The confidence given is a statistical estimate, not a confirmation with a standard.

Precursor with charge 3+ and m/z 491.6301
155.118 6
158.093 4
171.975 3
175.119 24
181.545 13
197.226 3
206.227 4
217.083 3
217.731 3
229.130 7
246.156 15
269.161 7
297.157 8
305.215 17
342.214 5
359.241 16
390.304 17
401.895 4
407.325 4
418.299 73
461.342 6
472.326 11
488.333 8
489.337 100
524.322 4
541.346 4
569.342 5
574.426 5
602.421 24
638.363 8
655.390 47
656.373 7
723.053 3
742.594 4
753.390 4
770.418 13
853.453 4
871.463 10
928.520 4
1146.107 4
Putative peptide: [TMTpro]-IALTDNS[Dehydrated]LIAR, probable
Mass error: +0.1 ppm
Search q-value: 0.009
Residues whose order the peaks leave open: none
Assignments: 158.093 is y1-NH3, 175.119 is y1, 217.083 is TD internal, 229.130 is y2-NH3, 246.156 is y2, 297.157 is NS[Dehydrated]L internal, 305.215 is intact tag, 342.214 is y3-NH3, 359.241 is y3, 390.304 is a1, 418.299 is b1, 461.342 is a2, 472.326 is y4, 489.337 is b2, 524.322 is y5-NH3, 541.346 is y5, 574.426 is a3, 602.421 is b3, 638.363 is y6-NH3, 655.390 is y6, 753.390 is y7-NH3, 770.418 is y7, 853.453 is y8-H2O, 871.463 is y8

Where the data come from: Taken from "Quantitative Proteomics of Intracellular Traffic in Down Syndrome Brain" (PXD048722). In terms of species, the sample is from Mus musculus. Experimental condition: strain: Ts65Dn x B6C3F1 offspring; material: cerebral cortex synaptic fraction; extract: Triton-insoluble synaptic fraction. Enzyme: trypsin. Acquisition was done on Orbitrap Fusion.